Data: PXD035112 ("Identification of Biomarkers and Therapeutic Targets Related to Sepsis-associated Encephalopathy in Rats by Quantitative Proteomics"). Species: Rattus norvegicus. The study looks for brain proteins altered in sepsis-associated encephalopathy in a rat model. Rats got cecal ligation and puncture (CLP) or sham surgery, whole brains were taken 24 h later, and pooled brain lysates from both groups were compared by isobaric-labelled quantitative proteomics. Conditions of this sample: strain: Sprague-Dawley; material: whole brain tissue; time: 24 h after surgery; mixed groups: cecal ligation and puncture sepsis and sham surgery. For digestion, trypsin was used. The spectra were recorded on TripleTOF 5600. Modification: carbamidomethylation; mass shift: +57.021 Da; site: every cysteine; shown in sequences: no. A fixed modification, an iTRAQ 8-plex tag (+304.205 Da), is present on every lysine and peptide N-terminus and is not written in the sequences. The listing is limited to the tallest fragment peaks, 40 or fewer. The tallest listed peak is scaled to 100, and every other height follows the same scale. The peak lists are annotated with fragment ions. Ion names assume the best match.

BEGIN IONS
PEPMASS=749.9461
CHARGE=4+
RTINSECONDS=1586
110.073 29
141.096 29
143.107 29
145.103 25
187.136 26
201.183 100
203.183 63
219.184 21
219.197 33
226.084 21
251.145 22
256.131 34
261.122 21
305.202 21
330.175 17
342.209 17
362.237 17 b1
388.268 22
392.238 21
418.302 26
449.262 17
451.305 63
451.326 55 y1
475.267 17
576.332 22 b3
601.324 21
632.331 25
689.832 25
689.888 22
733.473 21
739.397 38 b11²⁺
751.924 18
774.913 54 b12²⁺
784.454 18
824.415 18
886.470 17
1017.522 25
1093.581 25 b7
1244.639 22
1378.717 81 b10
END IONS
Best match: GVDRTPYLGDVAVVVNPGKK
Match probability: 90%
Calculated mass: 2995.7587 Da; Matched intensity: 24%; Protein: Dihydropyrimidinase-related protein 5 (Dpysl5, Q9JHU0); Measured neutral mass: 2995.755 Da; Order not shown by the fragments: V2-D3, R4-Y7, L8-D10, V13-K19